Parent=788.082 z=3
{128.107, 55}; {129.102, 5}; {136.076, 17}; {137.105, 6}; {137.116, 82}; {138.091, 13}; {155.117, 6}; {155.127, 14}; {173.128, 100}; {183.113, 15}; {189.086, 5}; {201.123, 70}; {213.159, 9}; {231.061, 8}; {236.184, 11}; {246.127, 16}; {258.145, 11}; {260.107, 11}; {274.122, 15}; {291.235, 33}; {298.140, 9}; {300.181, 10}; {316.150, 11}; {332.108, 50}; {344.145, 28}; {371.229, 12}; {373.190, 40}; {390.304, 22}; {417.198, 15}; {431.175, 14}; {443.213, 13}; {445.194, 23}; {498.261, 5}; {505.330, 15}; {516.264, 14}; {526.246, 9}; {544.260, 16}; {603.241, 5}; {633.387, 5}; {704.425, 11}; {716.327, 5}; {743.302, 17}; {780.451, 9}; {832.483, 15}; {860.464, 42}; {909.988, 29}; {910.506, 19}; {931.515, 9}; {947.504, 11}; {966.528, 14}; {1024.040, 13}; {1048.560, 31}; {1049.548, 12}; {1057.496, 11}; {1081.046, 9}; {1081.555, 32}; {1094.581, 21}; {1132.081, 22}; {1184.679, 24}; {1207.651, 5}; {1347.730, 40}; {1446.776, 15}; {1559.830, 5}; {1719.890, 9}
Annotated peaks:
155.127,y1
291.235,y2
390.304,y3
505.330,y4
633.387,y5
704.425,y6
832.483,y7
947.504,y8
1048.560,y9
1184.679,y10
1347.730,y11
1446.776,y12
780.451,y13++
1719.890,y14
860.464,y14++
909.988,y15++
966.528,y16++
1024.040,y17++
1081.555,y18++
1132.081,y19++
201.123,b2
316.150,b3
431.175,b4
544.260,b5
137.116,y1-H2O
516.264,y9-NH3++
183.113,b2-H2O
298.140,b3-H2O
526.246,b5-H2O
173.128,a2
213.159,internal LV
231.061,internal DD
236.184,internal VK[Label:13C(6)15N(2)]
246.127,internal C[Carbamidomethyl]L-CO
260.107,internal VC[Carbamidomethyl]
274.122,internal C[Carbamidomethyl]L
300.181,internal YK[Label:13C(6)15N(2)]
332.108,internal TDD
344.145,internal DDL
373.190,internal LVC[Carbamidomethyl]
443.213,internal DDLV
445.194,internal TDDL
136.076,immonium Y
Sequence: VTDDLVC[Carbamidomethyl]LVYK[Label:13C(6)15N(2)]TDQAQDVK[Label:13C(6)15N(2)]K[Label:13C(6)15N(2)] - almost certain, 99%
Modified residues: carbamidomethylation on C7, a heavy SILAC label on K11, a heavy SILAC label on K19 and a heavy SILAC label on K20; Calculated monoisotopic mass: 2361.2312 Da; Explained intensity: 80%; Backbone bonds with an ion: 19 of 19; Protein's organism: Homo sapiens; Observed mass: 2361.224 Da; Order not shown by the fragments: none

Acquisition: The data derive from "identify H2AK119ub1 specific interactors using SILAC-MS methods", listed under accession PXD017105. The sample is from Homo sapiens. The digesting enzyme was trypsin. Acquired on Q Exactive with HCD.